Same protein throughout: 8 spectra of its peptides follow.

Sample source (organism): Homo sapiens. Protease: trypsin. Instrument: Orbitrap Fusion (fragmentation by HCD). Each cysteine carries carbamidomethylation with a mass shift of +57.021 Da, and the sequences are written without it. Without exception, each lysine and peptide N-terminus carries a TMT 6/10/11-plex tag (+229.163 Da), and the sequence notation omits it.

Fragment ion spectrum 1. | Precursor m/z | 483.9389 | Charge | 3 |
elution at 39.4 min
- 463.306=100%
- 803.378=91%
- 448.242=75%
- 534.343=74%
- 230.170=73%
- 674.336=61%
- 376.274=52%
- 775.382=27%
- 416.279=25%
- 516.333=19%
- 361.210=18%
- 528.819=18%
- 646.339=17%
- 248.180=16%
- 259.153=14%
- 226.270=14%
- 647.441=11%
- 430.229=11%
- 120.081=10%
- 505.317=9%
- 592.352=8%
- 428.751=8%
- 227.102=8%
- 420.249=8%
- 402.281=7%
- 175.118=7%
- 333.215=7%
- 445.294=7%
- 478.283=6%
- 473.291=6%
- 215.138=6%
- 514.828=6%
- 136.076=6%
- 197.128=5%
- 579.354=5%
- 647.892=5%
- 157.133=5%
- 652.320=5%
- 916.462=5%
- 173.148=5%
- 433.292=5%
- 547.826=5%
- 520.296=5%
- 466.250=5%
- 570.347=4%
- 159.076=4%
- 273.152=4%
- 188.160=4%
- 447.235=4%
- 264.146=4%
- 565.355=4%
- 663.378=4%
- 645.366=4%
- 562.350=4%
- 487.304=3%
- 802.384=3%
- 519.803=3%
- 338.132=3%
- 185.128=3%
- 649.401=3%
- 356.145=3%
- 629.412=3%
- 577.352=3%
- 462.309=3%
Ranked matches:
  MSPEELASK	secure
Peak assignments: [(463.306, "y2"), (803.378, "b5"), (448.242, "b2"), (534.343, "y3"), (230.170, "intact tag"), (674.336, "b4"), (376.274, "y1"), (775.382, "a5"), (516.333, "y3-H2O"), (361.210, "b1"), (646.339, "a4"), (430.229, "b2-H2O"), (227.102, "PE internal"), (420.249, "a2"), (333.215, "a1"), (445.294, "y2-H2O"), (157.133, "LA-CO internal"), (916.462, "b6"), (159.076, "AS internal"), (338.132, "PEE-H2O internal"), (185.128, "LA internal"), (356.145, "PEE internal"), (629.412, "y4-H2O")]

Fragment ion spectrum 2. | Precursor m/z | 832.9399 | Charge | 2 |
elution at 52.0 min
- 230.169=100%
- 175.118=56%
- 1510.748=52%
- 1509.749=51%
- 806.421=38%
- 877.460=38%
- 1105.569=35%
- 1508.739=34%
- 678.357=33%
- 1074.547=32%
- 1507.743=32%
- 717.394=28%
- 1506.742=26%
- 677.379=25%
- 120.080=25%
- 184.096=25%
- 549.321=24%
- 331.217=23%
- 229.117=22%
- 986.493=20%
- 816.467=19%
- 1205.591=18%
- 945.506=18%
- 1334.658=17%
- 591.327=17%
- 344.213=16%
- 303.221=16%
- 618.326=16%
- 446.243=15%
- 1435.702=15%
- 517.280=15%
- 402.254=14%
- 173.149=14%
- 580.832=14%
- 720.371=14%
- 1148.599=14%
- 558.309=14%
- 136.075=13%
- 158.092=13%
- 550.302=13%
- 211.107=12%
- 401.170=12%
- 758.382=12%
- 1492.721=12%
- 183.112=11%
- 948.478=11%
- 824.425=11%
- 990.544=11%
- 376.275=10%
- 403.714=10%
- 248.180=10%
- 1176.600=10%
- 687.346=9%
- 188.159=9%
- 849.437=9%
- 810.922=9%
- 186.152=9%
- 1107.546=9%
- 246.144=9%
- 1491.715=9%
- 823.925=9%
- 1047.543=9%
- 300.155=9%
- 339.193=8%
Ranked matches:
  TGETVVEEMIATR	secure
Peak assignments: [(230.169, "intact tag"), (175.118, "y1"), (1074.547, "b8"), (717.394, "b5"), (331.217, "b1"), (816.467, "b6"), (1205.591, "b9"), (945.506, "b7"), (1334.658, "y12"), (591.327, "y5"), (303.221, "a1"), (618.326, "b4"), (517.280, "b3"), (720.371, "y6"), (1148.599, "y10"), (158.092, "y1-NH3"), (948.478, "y8"), (824.425, "precursor-NH3++"), (823.925, "precursor-H2O++"), (1047.543, "y9")]

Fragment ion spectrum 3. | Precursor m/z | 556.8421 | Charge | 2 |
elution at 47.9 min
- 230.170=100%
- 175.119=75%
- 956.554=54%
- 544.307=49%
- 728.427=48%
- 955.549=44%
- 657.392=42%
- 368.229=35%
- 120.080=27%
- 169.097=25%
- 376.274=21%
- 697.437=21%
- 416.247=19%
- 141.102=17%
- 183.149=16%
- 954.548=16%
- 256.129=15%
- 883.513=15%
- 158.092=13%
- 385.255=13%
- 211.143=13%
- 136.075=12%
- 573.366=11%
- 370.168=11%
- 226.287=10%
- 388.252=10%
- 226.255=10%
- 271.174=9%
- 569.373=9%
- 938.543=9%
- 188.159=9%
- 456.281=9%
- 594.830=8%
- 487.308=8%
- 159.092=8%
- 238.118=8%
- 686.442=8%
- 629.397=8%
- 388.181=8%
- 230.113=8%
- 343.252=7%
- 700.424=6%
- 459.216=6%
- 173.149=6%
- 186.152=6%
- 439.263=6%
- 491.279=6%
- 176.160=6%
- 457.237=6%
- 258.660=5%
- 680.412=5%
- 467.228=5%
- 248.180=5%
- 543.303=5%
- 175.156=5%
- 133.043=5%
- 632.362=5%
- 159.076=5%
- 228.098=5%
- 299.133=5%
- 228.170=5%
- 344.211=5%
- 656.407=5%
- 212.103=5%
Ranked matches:
  WQLAPLR	probable
Peak assignments: [(230.170, "intact tag"), (175.119, "y1"), (544.307, "b2"), (728.427, "b4"), (657.392, "b3"), (368.229, "y3-NH3"), (697.437, "y6"), (416.247, "b1"), (158.092, "y1-NH3"), (385.255, "y3"), (388.252, "a1"), (271.174, "y2-NH3"), (569.373, "y5"), (159.092, "W immonium"), (629.397, "a3"), (439.263, "y4-NH3"), (680.412, "y6-NH3")]

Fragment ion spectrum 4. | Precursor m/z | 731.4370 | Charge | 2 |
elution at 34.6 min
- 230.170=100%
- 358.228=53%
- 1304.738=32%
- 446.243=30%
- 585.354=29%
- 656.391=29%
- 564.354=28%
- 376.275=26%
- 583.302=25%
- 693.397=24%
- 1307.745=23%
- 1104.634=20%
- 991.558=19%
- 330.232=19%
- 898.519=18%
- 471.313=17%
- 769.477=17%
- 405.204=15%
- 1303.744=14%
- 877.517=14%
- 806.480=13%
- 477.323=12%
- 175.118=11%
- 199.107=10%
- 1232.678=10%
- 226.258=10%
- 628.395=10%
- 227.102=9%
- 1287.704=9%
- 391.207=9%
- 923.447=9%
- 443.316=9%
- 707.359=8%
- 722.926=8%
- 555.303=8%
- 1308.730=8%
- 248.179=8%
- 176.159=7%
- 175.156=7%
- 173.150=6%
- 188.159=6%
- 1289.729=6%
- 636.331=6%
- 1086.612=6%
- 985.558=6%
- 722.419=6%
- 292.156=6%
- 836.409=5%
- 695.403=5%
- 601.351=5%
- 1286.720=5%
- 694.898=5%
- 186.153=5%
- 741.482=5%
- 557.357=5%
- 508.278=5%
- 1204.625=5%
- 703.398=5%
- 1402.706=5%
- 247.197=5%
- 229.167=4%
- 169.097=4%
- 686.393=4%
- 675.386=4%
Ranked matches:
  QLNAIESTK	secure
Peak assignments: [(230.170, "intact tag"), (358.228, "b1"), (585.354, "b3"), (656.391, "b4"), (564.354, "y3"), (376.275, "y1"), (693.397, "y4"), (1104.634, "y8"), (991.558, "y7"), (330.232, "a1"), (898.519, "b6"), (471.313, "b2"), (769.477, "b5"), (877.517, "y6"), (806.480, "y5"), (477.323, "y2"), (628.395, "a4"), (443.316, "a2"), (722.926, "precursor-NH3++"), (985.558, "b7"), (741.482, "a5"), (557.357, "a3"), (675.386, "y4-H2O")]

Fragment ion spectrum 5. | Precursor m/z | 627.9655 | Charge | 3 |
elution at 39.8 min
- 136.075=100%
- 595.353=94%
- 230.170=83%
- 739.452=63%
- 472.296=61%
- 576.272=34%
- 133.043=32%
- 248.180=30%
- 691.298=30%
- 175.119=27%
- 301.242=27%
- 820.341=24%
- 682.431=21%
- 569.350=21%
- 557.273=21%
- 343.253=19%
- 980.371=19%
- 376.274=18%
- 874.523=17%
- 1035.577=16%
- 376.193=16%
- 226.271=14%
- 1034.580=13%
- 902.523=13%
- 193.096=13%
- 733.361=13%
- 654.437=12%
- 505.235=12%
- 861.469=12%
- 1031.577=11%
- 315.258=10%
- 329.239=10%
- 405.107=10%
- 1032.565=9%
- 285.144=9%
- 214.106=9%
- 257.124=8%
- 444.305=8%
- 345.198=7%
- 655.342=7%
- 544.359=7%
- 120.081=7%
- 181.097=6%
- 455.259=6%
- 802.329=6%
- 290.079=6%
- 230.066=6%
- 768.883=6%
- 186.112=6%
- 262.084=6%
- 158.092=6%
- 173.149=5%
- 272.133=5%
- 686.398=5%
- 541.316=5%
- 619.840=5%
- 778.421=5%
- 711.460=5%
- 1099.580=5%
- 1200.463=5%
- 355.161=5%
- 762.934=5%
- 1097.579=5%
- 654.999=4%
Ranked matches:
  IEPLGYCEDAESNR	secure
Peak assignments: [(136.075, "Y immonium"), (230.170, "intact tag"), (739.452, "b5"), (472.296, "b2"), (576.272, "y5"), (133.043, "C(cam) immonium"), (691.298, "y6"), (175.119, "y1"), (820.341, "y7"), (682.431, "b4"), (569.350, "b3"), (343.253, "b1"), (980.371, "y8"), (874.523, "a6"), (376.193, "y3"), (902.523, "b6"), (654.437, "a4"), (505.235, "y4"), (315.258, "a1"), (405.107, "CED internal"), (444.305, "a2"), (802.329, "y7-H2O"), (290.079, "CE internal"), (262.084, "CE-CO internal"), (158.092, "y1-NH3"), (272.133, "y2-NH3"), (711.460, "a5"), (1200.463, "y10")]

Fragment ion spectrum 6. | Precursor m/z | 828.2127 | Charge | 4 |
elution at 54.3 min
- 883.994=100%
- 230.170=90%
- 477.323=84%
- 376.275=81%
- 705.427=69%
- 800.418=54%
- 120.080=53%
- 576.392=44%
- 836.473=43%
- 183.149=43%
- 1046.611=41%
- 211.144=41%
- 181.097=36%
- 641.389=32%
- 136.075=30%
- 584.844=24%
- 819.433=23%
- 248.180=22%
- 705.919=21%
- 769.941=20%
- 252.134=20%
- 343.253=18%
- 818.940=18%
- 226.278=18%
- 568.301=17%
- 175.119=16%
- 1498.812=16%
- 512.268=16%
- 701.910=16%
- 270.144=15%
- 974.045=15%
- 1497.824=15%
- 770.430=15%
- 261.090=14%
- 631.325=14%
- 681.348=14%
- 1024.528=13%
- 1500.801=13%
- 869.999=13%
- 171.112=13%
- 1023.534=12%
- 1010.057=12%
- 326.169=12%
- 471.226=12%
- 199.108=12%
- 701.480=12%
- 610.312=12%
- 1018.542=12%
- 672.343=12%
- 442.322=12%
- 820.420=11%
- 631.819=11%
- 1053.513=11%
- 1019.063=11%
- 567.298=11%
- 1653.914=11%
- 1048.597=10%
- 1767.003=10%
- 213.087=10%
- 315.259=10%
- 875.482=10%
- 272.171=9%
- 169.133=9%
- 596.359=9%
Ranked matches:
  NKPQQNLQEDLPTAVEPLMEVTK	secure
Peak assignments: [(883.994, "b11++"), (230.170, "intact tag"), (477.323, "y2"), (376.275, "y1"), (705.427, "y4"), (576.392, "y3"), (836.473, "y5"), (183.149, "LP-CO internal"), (1046.611, "y7"), (211.144, "LP internal"), (181.097, "PT-H2O internal"), (641.389, "b7++"), (584.844, "b6++"), (819.433, "y5-NH3"), (769.941, "b9++"), (252.134, "PTA-H2O internal"), (818.940, "b10-NH3++"), (270.144, "PTA internal"), (974.045, "b13-H2O++"), (261.090, "ME internal"), (171.112, "AV internal"), (1010.057, "b14-NH3++"), (326.169, "DLP internal"), (471.226, "EPLM internal"), (199.108, "PT internal"), (701.480, "b2"), (1653.914, "b10"), (1767.003, "b11"), (875.482, "b11-NH3++")]

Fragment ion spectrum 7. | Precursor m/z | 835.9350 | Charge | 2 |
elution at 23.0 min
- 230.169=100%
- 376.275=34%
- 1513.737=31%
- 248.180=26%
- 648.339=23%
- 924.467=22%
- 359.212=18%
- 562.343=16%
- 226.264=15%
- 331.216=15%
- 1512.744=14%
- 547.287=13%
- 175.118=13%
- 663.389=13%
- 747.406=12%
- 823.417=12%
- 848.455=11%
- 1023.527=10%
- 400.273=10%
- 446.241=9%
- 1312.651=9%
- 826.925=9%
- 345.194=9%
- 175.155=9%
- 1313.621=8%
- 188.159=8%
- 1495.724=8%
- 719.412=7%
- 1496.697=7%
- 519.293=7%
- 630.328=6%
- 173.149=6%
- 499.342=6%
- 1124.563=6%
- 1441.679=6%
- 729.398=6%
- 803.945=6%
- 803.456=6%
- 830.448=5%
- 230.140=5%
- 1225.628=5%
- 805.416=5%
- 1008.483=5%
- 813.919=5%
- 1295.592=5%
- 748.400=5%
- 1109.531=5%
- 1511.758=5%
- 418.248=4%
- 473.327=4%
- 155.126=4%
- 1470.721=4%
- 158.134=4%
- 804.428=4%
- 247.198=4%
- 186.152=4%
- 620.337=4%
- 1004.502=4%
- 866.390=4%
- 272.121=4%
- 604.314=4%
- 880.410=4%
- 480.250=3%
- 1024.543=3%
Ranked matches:
  ESTTVTCTGEK	secure
Peak assignments: [(230.169, "intact tag"), (376.275, "y1"), (648.339, "b4"), (924.467, "y6"), (359.212, "b1"), (562.343, "y3"), (331.216, "a1"), (547.287, "b3"), (663.389, "y4"), (747.406, "b5"), (823.417, "y5"), (848.455, "b6"), (1023.527, "y7"), (446.241, "b2"), (1312.651, "y10"), (826.925, "precursor-H2O++"), (719.412, "a5"), (519.293, "a3"), (630.328, "b4-H2O"), (1124.563, "y8"), (729.398, "b5-H2O"), (830.448, "b6-H2O"), (1225.628, "y9"), (805.416, "y5-H2O"), (1008.483, "b7"), (1295.592, "b10"), (1109.531, "b8"), (418.248, "a2"), (604.314, "y9-H2O++")]

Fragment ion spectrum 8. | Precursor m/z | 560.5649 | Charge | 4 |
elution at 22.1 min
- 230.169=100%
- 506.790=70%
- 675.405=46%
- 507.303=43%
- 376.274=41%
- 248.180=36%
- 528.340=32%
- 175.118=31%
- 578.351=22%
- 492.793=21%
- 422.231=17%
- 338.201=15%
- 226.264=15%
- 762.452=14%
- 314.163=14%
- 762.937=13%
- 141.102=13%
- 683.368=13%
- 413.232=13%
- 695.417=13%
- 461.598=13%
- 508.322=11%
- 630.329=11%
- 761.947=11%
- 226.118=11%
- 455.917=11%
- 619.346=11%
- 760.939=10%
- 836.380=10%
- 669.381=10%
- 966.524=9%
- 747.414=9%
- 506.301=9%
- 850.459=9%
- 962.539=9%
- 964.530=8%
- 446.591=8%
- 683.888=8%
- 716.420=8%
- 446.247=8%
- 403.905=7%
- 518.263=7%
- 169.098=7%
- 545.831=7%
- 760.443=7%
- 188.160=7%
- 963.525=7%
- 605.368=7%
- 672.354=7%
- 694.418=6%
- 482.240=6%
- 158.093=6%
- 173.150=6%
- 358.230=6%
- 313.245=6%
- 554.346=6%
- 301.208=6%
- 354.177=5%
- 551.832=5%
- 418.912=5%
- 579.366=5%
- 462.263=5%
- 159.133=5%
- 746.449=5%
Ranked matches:
  QCHKPQQQAPAMK	secure
Peak assignments: [(230.169, "intact tag"), (506.790, "b4++"), (675.405, "y4"), (376.274, "y1"), (578.351, "y3"), (338.201, "y4++"), (683.368, "b7++"), (413.232, "b6+++"), (455.917, "b7+++"), (619.346, "b6++"), (747.414, "b8++"), (518.263, "b2"), (358.230, "b1"), (354.177, "PQQ internal"), (746.449, "y5")]

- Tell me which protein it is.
  PHD finger protein 3 (PHF3, Q92576).